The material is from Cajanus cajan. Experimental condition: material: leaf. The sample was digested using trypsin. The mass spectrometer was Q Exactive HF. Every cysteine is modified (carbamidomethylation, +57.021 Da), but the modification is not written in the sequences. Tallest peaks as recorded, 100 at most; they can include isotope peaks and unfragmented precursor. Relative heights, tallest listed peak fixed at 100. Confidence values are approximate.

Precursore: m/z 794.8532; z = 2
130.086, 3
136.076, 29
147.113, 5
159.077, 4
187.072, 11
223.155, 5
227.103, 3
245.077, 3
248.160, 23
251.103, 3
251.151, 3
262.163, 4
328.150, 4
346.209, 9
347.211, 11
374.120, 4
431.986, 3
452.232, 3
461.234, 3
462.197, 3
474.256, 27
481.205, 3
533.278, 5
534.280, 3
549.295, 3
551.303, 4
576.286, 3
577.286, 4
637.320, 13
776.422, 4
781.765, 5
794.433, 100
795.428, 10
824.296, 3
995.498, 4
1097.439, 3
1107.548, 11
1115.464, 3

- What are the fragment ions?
  - imm(Y), 136.08
- y4, 474.26
- y2, 248.16
- y5, 637.32
- b2, 187.07
- y1, 147.11
- y8, 995.50
- int. DEE, 374.12
- a2, 159.08
- int. PET, 328.15
- int. PE, 227.10
- b9-H2O, 1097.44
- y1-NH3, 130.09
- b9, 1115.46
- b7, 824.30
- int. DE, 245.08

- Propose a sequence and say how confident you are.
  1. GEYDEETKYPETK (99%)

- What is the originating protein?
  Vacuolar protein sorting-associated protein 29 (KK1_005774, A0A151U1M7), residues 62 to 74.

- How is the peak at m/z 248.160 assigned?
  m/z 248.160 represents y2, namely the last 2 residues (TK), charge 1+.